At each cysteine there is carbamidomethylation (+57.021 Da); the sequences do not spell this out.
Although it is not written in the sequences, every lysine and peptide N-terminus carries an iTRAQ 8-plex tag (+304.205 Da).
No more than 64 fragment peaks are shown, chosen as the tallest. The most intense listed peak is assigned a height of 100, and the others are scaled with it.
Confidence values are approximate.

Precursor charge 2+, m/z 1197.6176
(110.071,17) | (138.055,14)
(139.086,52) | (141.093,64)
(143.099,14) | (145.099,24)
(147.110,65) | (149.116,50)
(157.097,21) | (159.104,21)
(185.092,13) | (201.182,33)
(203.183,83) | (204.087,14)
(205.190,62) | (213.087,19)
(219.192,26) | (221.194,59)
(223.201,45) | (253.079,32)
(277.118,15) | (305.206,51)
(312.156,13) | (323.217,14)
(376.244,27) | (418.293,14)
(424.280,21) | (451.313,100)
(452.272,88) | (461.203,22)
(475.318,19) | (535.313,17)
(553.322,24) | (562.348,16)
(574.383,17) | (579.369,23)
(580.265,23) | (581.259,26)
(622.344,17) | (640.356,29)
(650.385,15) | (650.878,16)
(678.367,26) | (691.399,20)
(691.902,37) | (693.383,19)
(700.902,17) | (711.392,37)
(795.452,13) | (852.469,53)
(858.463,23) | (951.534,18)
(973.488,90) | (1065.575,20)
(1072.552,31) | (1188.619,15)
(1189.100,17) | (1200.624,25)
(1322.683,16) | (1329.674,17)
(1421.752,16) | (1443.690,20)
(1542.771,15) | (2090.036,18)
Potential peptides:
#1 FTSAFDVQENVGSEQK - 0.99
Chemical formula: C91[13C]14H164N26[15N]2O35
Precursor error: -4.9 ppm
Intensity explained: 42%
Bond coverage: 14 of 15
Protein: Uncharacterized protein (C7M84_009146, A0A3R7M492)
Protein's organism: Penaeus vannamei
Observed mass: 2393.221 Da
Peptide ends: one end was not made by the enzyme
Peak assignments: 424.28 is a1, 451.31 is y1, 452.27 is b1, 535.31 is b2-H2O, 553.32 is b2, 562.35 is y2-NH3, 579.37 is y2, 622.34 is b3-H2O, 640.36 is b3, 691.40 is y3-NH3, 693.38 is b4-H2O, 711.39 is b4, 795.45 is y4, 852.47 is y5, 858.46 is b5, 951.53 is y6, 973.49 is b6, 1065.58 is y7, 1072.55 is b7, 1188.62 is parent-H2O++, 1189.10 is parent-NH3++, 1200.62 is b8, 1322.68 is y9, 1329.67 is b9, 1421.75 is y10, 1443.69 is b10, 1542.77 is b11

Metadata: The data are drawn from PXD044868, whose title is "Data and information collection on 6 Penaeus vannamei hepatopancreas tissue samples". Species of origin: Penaeus vannamei. Conditions of this sample: material: hepatopancreas; treatment: white spot syndrome virus infection; time: 12 h post infection. The peptides result from digestion with trypsin. The data come from Q Exactive HF.